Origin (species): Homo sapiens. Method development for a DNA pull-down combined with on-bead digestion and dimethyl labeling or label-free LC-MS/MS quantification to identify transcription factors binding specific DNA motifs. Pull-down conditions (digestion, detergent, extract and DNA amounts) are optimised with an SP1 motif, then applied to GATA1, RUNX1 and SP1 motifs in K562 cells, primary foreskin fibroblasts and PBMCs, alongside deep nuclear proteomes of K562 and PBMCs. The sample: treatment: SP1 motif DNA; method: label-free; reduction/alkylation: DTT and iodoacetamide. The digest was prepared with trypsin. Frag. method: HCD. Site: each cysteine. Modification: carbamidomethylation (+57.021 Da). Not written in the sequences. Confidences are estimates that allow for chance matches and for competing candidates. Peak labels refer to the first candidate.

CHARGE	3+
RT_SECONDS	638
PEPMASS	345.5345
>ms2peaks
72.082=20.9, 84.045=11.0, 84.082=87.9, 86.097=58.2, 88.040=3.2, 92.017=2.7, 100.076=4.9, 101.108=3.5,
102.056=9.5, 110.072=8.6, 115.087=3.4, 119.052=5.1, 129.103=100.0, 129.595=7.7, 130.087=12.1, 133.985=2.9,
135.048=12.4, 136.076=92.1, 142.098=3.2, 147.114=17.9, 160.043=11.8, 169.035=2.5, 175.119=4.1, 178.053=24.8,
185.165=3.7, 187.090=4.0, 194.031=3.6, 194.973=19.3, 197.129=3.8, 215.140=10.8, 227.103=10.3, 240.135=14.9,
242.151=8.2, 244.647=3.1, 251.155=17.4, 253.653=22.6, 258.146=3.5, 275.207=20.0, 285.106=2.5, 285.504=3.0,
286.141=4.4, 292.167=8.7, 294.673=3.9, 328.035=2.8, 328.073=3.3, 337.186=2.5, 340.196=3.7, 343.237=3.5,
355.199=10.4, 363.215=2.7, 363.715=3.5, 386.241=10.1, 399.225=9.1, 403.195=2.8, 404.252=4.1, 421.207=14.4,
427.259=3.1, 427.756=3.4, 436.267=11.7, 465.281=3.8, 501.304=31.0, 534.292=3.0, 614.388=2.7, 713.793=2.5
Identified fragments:
- imm(E-H2O), 84.045
- imm(K-NH3), 84.082
- imm(L/I), 86.097
- imm(K), 101.108
- imm(E), 102.056
- y1-H2O, 129.103
- y2-NH3^2, 129.595
- y1-NH3, 130.087
- imm(Y), 136.076
- y1, 147.114
- PE internal, 227.103
- KE-H2O internal, 240.135
- y4-H2O^2, 242.151
- y4^2, 251.155
- KE internal, 258.146
- y2, 275.207
- b2, 292.167
- PEK-H2O internal, 337.186
- PEK internal, 355.199
- y6-H2O^2, 363.215
- y3-H2O, 386.241
- b3-H2O, 403.195
- y3, 404.252
- b3, 421.207
- y7-H2O^2, 427.259
- y7-NH3^2, 427.756
- y7^2, 436.267
- y4, 501.304
- b4, 534.292
- y5, 614.388
Putative peptide: YKELPEKK, very high
Calculated monoisotopic mass: 1033.5808 Da | Explained intensity: 72% | Protein: Nucleolar transcription factor 1 (UBTF, P17480) | Observed mass: 1033.582 Da